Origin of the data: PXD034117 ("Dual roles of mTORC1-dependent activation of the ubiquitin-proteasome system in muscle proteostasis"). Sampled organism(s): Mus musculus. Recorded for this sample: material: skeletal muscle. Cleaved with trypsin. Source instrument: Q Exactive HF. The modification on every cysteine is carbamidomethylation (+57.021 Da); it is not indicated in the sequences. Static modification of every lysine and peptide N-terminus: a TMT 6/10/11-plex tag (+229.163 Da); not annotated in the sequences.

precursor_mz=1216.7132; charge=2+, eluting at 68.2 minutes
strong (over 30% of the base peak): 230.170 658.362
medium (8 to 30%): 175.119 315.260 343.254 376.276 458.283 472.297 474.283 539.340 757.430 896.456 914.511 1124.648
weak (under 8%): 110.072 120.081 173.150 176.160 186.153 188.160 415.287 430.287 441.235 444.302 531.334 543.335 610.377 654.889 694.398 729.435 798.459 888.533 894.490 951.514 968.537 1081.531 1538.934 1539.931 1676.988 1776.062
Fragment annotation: imm H 110.07; y1+ 175.12; cleaved tag 230.17; a1+ 315.26; b1+ 343.25; internal-GK 415.29; internal-PTIE 441.24; a2+ 444.30; b2+ 472.30; y3+ 474.28; b3+ 543.34; b8++ 654.89; b4+ 658.36; a5+ 729.44; b5+ 757.43; b6+ 894.49; y7+ 914.51; b7+ 951.51; y9+ 1124.65; y11+ 1538.93; y11+ iso1 1539.93
Candidate peptides: {"LEADVHGKPLPTIEWLR": 0.99}
Modified residues: only the fixed ones | Calculated mass: 2431.3993 Da | Bonds covered: 11 of 16 | From protein: Titin (Ttn, A2ASS6) | Location: 25434-25450 | Protein's organism: Mus musculus | Residues whose order the peaks leave open: P9-L10, P11-E14, W15-L16